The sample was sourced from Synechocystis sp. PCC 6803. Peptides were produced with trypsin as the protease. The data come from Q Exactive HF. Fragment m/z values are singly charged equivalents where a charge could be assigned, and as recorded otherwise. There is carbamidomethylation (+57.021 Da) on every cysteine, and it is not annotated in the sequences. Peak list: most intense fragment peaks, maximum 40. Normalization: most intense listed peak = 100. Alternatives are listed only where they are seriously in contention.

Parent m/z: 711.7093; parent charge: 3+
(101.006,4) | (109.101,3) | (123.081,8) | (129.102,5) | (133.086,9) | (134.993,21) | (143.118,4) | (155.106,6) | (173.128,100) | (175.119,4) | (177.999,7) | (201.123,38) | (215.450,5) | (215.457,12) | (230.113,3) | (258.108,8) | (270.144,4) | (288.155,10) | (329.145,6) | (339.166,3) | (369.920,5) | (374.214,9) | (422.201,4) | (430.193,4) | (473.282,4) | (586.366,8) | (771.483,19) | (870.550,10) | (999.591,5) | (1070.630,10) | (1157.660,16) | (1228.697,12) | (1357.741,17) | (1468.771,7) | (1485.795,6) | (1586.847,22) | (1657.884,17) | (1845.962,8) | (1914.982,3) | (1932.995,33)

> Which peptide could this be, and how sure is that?
SLSSTATQEASAEVGKLVAQR, 99%

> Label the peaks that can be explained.
a2 (173.128) | b2 (201.123) | y19 (1932.995) | y15 (1586.847) | y7 (771.483) | y13 (1357.741) | y16 (1657.884) | y11 (1157.660) | y12 (1228.697) | y8 (870.550) | b3 (288.155) | y10 (1070.630) | y3 (374.214) | int QE (258.108) | y18 (1845.962) | y5 (586.366) | y14-NH3 (1468.771) | y14 (1485.795) | int QEA (329.145) | y9 (999.591) | y4 (473.282) | y1 (175.119) | b3-H2O (270.144) | int ATQE (430.193) | int TQ (230.113) | y19-H2O (1914.982)

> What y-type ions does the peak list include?
y1, y3, y4, y5, y7, y8, y9, y10, y11, y12, y13, y14, y15, y16, y18 and y19.

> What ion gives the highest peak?
The peak at m/z 173.128 is a2: the first 2 residues (SL), charge 1+, minus CO.

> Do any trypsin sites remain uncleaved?
missed=1; after K16.